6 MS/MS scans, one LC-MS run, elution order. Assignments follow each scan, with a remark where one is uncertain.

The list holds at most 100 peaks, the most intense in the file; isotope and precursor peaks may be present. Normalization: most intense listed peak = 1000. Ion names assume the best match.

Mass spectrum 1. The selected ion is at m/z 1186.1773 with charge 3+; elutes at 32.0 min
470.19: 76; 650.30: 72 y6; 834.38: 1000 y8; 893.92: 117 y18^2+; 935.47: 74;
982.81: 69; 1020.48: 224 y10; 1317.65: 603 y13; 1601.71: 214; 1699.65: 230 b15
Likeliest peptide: SQSQRS(+79.97)PISDNSGC(+57.02)DAPGNSNPSLSVPSSAESEK
Estimated confidence: less likely
Other contenders: S(+79.97)QSQRSPISDNSGC(+57.02)DAPGNSNPSLSVPSSAESEK - less likely; SQSQRSPISDNS(+79.97)GC(+57.02)DAPGNSNPSLSVPSSAESEK - less likely; SQSQRSPIS(+79.97)DNSGC(+57.02)DAPGNSNPSLSVPSSAESEK - less likely
Precursor neutral mass: 3555.510 Da

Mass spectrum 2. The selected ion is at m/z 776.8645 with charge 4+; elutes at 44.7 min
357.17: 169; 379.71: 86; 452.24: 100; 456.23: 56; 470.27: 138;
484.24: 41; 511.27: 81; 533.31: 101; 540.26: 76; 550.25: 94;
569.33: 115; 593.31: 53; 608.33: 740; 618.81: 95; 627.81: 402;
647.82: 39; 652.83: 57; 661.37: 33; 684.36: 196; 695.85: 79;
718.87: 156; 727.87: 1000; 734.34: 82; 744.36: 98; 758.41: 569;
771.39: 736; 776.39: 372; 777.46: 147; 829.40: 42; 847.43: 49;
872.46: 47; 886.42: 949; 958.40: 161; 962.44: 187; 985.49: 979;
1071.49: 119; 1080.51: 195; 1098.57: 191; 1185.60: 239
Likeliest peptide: none found
Precursor neutral mass: 3103.429 Da

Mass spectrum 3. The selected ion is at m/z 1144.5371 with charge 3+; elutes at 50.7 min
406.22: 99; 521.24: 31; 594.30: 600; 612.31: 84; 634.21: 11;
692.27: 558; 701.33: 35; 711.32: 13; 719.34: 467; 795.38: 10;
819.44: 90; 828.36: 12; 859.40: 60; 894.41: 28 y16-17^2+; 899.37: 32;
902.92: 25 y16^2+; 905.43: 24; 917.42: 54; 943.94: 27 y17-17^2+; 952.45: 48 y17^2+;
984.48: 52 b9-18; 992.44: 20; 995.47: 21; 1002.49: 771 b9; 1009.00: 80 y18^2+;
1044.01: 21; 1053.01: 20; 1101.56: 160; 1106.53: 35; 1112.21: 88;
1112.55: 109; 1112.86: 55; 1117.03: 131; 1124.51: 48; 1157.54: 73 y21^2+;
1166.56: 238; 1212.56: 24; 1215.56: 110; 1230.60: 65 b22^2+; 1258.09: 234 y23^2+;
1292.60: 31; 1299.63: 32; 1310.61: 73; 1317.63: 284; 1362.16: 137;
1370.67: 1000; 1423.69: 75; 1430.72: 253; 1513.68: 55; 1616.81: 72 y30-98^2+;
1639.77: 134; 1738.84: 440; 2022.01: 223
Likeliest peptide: VQPGC(+57.02)YLPSNPEAIVLDIDYKSGT(+79.97)PMQSAAK as its M+2 isotope
Estimated confidence: less likely
Other contenders: VQPGC(+57.02)YLPSNPEAIVLDIDYKS(+79.97)GTPMQSAAK as its M+2 isotope - less likely; VQPGC(+57.02)YLPSNPEAIVLDIDYKSGTPMQS(+79.97)AAK as its M+2 isotope - less likely; VQPGC(+57.02)YLPSNPEAIVLDIDY(+79.97)KSGTPMQSAAK as its M+2 isotope - less likely
Precursor neutral mass: 3430.589 Da (M+2 peak)

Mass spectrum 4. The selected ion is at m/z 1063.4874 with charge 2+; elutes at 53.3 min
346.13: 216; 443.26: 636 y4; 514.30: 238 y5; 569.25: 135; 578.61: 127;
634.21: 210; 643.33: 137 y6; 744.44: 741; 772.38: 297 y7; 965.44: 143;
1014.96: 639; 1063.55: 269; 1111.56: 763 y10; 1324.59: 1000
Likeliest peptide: SVVGSLSSMS(+79.97)PLEEEAPQAK
Estimated confidence: about even
Other contenders: SVVGSLSS(+79.97)MSPLEEEAPQAK - less likely; SVVGSLS(+79.97)SMSPLEEEAPQAK - less likely; SVVGS(+79.97)LSSMSPLEEEAPQAK - less likely
Precursor neutral mass: 2124.960 Da

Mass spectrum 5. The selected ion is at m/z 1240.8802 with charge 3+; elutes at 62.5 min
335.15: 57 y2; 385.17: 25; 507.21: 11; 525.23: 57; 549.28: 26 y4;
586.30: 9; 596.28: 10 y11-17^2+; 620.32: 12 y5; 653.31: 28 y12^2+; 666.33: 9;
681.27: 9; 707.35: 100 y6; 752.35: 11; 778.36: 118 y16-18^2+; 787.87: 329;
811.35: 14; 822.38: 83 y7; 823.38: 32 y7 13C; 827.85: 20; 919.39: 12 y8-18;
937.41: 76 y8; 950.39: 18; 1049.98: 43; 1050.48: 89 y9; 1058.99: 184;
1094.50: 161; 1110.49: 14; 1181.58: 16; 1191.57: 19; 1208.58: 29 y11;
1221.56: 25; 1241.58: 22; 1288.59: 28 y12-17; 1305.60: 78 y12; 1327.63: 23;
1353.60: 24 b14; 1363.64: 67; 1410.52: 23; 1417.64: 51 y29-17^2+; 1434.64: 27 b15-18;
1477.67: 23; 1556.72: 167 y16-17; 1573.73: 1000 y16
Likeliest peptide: LAS(+79.97)PSGSTSSGLEVVAPEGT(+79.97)SAPGGGPGTLDDSATIC(+57.02)R as its M+2 isotope
Estimated confidence: less likely
Other contenders: LAS(+79.97)PSGSTSSGLEVVAPEGTS(+79.97)APGGGPGTLDDSATIC(+57.02)R as its M+2 isotope - less likely; LAS(+79.97)PSGSTSS(+79.97)GLEVVAPEGTSAPGGGPGTLDDSATIC(+57.02)R as its M+2 isotope - less likely; LAS(+79.97)PSGSTS(+79.97)SGLEVVAPEGTSAPGGGPGTLDDSATIC(+57.02)R as its M+2 isotope - less likely
Precursor neutral mass: 3719.619 Da (M+2 peak)

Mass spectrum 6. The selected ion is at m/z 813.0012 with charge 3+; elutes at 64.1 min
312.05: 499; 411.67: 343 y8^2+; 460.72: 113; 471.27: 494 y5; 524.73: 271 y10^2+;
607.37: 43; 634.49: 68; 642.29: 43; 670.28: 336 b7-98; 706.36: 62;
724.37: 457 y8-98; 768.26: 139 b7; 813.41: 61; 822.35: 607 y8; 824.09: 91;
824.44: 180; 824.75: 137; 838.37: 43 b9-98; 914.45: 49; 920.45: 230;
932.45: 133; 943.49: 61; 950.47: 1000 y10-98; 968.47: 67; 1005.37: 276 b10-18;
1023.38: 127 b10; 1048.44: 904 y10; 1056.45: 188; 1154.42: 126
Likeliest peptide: SAMDS(+79.97)PVPASM(+15.99)FAPEPSS(+79.97)PGAAR as its M+1 isotope
Estimated confidence: more likely than not
Other contenders: S(+79.97)AMDSPVPASM(+15.99)FAPEPSS(+79.97)PGAAR as its M+1 isotope - less likely; SAMDS(+79.97)PVPASM(+15.99)FAPEPS(+79.97)SPGAAR as its M+1 isotope - less likely
Precursor neutral mass: 2435.982 Da (M+1 peak)

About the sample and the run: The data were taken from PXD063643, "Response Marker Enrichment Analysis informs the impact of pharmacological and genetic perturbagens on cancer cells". Derived from Homo sapiens. Conditions of this sample: strain: HL-60; material: acute myeloid leukaemia cell line cells; health: acute myeloid leukaemia; treatment: cytarabine; dose: 2 µM; time: 2 h; extract: phosphopeptide enrichment (TiO2). Proteins were digested with trypsin. Instrument: Q Exactive.